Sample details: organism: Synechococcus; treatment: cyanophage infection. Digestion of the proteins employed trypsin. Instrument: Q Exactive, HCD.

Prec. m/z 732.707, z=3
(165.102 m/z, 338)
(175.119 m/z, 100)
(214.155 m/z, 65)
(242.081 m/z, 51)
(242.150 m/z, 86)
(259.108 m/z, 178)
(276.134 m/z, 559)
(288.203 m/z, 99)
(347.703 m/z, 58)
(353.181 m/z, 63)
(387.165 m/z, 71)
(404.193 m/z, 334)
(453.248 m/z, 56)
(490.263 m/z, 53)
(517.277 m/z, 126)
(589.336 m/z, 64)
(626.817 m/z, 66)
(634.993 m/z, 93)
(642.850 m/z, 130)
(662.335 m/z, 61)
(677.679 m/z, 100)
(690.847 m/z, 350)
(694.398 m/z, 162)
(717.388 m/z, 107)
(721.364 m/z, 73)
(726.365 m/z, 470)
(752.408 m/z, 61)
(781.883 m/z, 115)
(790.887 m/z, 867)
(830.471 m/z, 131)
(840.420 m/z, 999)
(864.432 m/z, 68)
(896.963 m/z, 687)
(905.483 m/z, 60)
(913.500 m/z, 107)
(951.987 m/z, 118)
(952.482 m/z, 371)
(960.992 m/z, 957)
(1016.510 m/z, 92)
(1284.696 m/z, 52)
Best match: FQQLVEAGAGGELSDYSLRR
Chance of being right: 0.99
Modifications: none
Chemical formula: C95H150N28O32
Matched intensity: 80%
Bond coverage: 10 of 19
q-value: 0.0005
Matched peaks:
  175.119 y1
  214.155 int(QL-CO)
  242.150 int(QL)
  259.108 b2-NH3
  276.134 b2
  347.703 y5^2+
  387.165 b3-NH3
  404.193 b3
  517.277 b4
  626.817 y11^2+
  662.335 y12^2+
  690.847 y13^2+
  694.398 y5
  726.365 y14^2+
  781.883 y15-H2O^2+
  790.887 y15^2+
  840.420 y16^2+
  896.963 y17^2+
  951.987 y18-H2O^2+
  952.482 y18-NH3^2+
  960.992 y18^2+
  1016.510 y19-NH3^2+